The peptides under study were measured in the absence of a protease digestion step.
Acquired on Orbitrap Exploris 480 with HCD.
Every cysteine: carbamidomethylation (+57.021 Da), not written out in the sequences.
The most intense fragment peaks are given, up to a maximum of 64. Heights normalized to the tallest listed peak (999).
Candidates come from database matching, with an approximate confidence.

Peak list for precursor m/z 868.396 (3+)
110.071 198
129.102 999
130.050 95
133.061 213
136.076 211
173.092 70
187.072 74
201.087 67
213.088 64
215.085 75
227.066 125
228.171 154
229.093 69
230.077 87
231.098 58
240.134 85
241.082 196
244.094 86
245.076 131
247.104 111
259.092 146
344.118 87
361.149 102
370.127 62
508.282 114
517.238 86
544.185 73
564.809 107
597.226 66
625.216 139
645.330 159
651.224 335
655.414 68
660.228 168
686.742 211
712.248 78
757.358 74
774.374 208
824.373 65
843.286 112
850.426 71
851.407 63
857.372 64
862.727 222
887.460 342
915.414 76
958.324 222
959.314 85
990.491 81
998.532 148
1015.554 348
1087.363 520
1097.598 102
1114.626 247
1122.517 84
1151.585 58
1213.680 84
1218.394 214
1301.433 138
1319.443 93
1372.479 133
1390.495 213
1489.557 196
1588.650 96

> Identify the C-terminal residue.
Asparagine, written N.

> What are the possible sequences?
[Acetyl]-SDQDHSMDEMTAVVKIEKGVGGNN (almost certain)

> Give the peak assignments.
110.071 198 Imm-H
129.102 999 unknown
130.050 95 b1
133.061 213 y1
136.076 211 unknown
173.092 70 int. TA
187.072 74 unknown
201.087 67 unknown
213.088 64 unknown
215.085 75 unknown
227.066 125 b2-H2O
228.171 154 int. VK
229.093 69 y2-H2O
230.077 87 y2-NH3
231.098 58 unknown
240.134 85 unknown
241.082 196 unknown
244.094 86 int. DQ
245.076 131 b2
247.104 111 y2
259.092 146 unknown
344.118 87 y4-NH3
361.149 102 y4
370.127 62 unknown
508.282 114 y10²⁺
517.238 86 y6
544.185 73 b9²⁺
564.809 107 unknown
597.226 66 a5
625.216 139 b5
645.330 159 y7
651.224 335 b11-H2O²⁺
655.414 68 unknown
660.228 168 b11²⁺
686.742 211 b12-H2O²⁺
712.248 78 b6
757.358 74 y8-NH3
774.374 208 y8
824.373 65 unknown
843.286 112 b7
850.426 71 unknown
851.407 63 unknown
857.372 64 unknown
862.727 222 p-NH3³⁺
887.460 342 y9
915.414 76 b16²⁺
958.324 222 b8
959.314 85 unknown
990.491 81 unknown
998.532 148 y10-NH3
1015.554 348 y10
1087.363 520 b9
1097.598 102 y11-NH3
1114.626 247 y11
1122.517 84 unknown
1151.585 58 unknown
1213.680 84 y12
1218.394 214 b10
1301.433 138 b11-H2O
1319.443 93 b11
1372.479 133 b12-H2O
1390.495 213 b12
1489.557 196 b13
1588.650 96 b14

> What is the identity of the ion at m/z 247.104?
The ion at m/z 247.104 is y2, corresponding to the last 2 residues (NN), charge 1+.

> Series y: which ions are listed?
y1, y2, y4, y6, y7, y8, y9, y10, y11 and y12.